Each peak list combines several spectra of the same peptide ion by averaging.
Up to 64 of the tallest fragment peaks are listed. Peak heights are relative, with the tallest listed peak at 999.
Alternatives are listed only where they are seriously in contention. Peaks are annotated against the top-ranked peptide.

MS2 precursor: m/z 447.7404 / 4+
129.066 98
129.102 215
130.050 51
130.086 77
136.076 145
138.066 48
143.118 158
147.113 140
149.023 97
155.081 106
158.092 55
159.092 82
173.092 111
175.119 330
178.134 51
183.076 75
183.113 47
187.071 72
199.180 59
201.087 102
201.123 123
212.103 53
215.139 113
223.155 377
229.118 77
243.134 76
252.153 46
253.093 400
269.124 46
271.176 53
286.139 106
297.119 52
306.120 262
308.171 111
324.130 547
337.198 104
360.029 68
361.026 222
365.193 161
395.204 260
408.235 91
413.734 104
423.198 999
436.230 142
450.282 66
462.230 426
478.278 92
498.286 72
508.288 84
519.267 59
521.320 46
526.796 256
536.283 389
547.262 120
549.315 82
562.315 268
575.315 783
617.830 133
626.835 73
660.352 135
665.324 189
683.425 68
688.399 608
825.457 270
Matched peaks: [(175.119, "y1"), (462.230, "y4"), (575.315, "y5"), (688.399, "y6"), (825.457, "y7"), (498.286, "y9²⁺"), (526.796, "y10²⁺"), (562.315, "y11²⁺"), (626.835, "y12²⁺"), (253.093, "b2"), (324.130, "b3"), (423.198, "b4"), (212.103, "b4²⁺"), (536.283, "b5"), (665.324, "b6"), (158.092, "y1-NH3"), (617.830, "y12-H2O²⁺"), (306.120, "b3-H2O"), (395.204, "a4"), (508.288, "a5"), (129.066, "int(AG)"), (173.092, "int(EA-CO)"), (183.076, "int(EA-H2O)"), (187.071, "int(DA)"), (201.087, "int(EA)"), (215.139, "int(LE-CO)"), (243.134, "int(LE)"), (286.139, "int(DAV)"), (308.171, "int(GLH)"), (365.193, "int(GGLH)")]
Candidate peptides:
  HDAVLEAGGLHIIGTER - 0.99
Formula: C77H126N24O25 | Bonds covered: 12 of 16 | Source protein: Protein translocase subunit SecA (secA, P10408) | Position in protein: 545-561 | Protein's organism: Escherichia coli

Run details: The sample was sourced from Escherichia coli. MS/MS fragmentation: HCD.